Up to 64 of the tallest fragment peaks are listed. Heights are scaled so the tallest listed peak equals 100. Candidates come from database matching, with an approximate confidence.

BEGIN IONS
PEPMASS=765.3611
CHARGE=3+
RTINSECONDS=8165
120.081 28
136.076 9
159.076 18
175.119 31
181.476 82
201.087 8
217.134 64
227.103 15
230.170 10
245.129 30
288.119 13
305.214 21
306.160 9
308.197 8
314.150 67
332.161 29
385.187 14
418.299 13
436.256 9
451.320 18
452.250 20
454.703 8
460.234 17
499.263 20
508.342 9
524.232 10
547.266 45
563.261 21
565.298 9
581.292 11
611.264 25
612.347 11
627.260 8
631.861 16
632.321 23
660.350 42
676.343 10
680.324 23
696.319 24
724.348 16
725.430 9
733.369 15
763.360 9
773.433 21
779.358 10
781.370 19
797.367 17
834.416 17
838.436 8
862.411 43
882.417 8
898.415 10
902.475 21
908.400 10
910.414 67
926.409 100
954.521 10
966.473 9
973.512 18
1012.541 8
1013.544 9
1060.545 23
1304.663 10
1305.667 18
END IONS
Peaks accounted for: y(1) 175.119; y(2) 306.160; y(3)(2+) 227.103; y(4) 524.232; y(5) 611.264; y(6) 724.348; y(8) 966.473; b(1) 452.250; b(2) 581.292; b(3) 696.319; b(4) 797.367; b(5) 926.409; y(4)-64 460.234; y(5)-64 547.266; y(6)-64 660.350; y(7)-64 773.433; y(8)-64 902.475; y(9)-64 973.512; y(10)-64 1060.545; y(12)-64 1304.663; b(3)-64 632.321; b(4)-64 733.369; b(4)-18 779.358; b(5)-64 862.411; b(5)-18 908.400; a(5) 898.415; int(SAE) 288.119; int(PFS-18) 314.150; int(PFS) 332.161; imm. F 120.081; tag ion 305.214
Best candidate: (tmtpro)-M(ox)EDTEPFSAELLSAM(ox)MR (90%); else (tmtpro)-M(ox)EDTEPFSAELLSAMM(ox)R (10%)
The doubt is over which residue is modified.
Theoretical neutral mass: 2293.0601 Da
Cleavages seen: 12 of 16
Order not shown by the fragments: P6-A9, E10-L11

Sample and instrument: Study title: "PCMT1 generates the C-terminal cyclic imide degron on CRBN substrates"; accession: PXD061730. The study's record names Homo sapiens and Mus musculus. Sample conditions: run type: fraction series; material: hippocampus; tmt channels: wild type and Crbn knockout mice (4 each); fraction: 10. Enzyme: trypsin. Mass spectrometer Orbitrap Eclipse, fragmentation HCD.